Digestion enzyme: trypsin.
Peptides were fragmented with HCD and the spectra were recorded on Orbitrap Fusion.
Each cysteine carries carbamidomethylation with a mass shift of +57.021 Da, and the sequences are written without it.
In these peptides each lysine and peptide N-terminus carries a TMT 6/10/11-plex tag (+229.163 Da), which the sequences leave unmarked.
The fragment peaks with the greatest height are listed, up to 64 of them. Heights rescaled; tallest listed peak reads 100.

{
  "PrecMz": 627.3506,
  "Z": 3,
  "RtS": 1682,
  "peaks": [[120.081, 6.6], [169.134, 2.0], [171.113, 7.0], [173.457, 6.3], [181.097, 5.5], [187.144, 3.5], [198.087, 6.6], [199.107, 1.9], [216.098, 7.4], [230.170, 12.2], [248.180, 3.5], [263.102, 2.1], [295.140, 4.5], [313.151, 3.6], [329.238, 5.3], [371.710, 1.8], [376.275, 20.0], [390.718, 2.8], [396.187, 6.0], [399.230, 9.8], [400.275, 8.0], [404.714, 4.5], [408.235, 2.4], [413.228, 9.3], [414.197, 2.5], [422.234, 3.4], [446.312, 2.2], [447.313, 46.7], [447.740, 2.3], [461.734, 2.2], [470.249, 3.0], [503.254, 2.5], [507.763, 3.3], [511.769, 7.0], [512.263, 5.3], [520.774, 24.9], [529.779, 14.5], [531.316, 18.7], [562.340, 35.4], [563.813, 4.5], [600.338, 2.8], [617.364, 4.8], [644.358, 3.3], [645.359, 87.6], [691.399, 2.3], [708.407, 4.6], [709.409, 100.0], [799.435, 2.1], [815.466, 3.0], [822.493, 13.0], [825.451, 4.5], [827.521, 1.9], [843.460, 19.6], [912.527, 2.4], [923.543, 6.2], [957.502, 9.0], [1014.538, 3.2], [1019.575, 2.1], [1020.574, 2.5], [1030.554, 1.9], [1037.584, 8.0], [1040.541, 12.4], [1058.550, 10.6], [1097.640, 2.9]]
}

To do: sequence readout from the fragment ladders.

With a charge of 3+, the precursor at m/z 627.3506 amounts to 1879.030 Da as a neutral molecule.

The y ions, taken from the C-terminus, build up from water plus a proton (19.018):
y1 376.275: +357.257 = K(+229.16)
y2 447.313: +71.038 = A
y3 562.340: +115.027 = D
y4 709.409: +147.069 = F
y5 822.493: +113.084 = L/I
y6 923.543: +101.050 = T
y7 1037.584: +114.041 = N
The whole peptide (MH+) lies 842.45 above the last y ion, matching residues not identified by this step

b ladder as read from the N-terminus, with a proton (1.007) as the base:
b1 329.238: +328.231 = V with the terminal +229.16
b2 400.275: +71.037 = A
b3 531.316: +131.041 = M
b4 645.359: +114.043 = N
b6 843.460: +198.101 = possibly P + T (order not shown)
b7 957.502: +114.042 = N
b8 1058.550: +101.048 = T

Together the steps give VAMN[gap 198.101]NTLFDAK, with each open stretch written as its mass. L = Leu or Ile.

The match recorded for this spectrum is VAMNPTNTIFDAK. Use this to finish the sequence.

198.101: PT, 198.100 by calculation
Total: 1879.028 Da calculated, 1879.030 Da from the precursor.

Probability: 99%
Interpreted peaks:
376.275	y1+
447.313	y2+
562.340	y3+
709.409	y4+
822.493	y5+
923.543	y6+
1037.584	y7+
329.238	b1+
400.275	b2+
531.316	b3+
645.359	b4+
843.460	b6+
957.502	b7+
1058.550	b8+
691.399	y4-H2O+
1019.575	y7-H2O+
825.451	b6-H2O+
1040.541	b8-H2O+
617.364	a4+
815.466	a6+
1030.554	a8+
171.113	PT-CO internal
181.097	PT-H2O internal
198.087	TN-H2O internal
199.107	PT internal
216.098	TN internal
263.102	FD internal
295.140	NPT-H2O internal
313.151	NPT internal
414.197	PTNT internal
120.081	Imm-F
230.170	cleaved tag
1020.574	y7-H2O+ iso1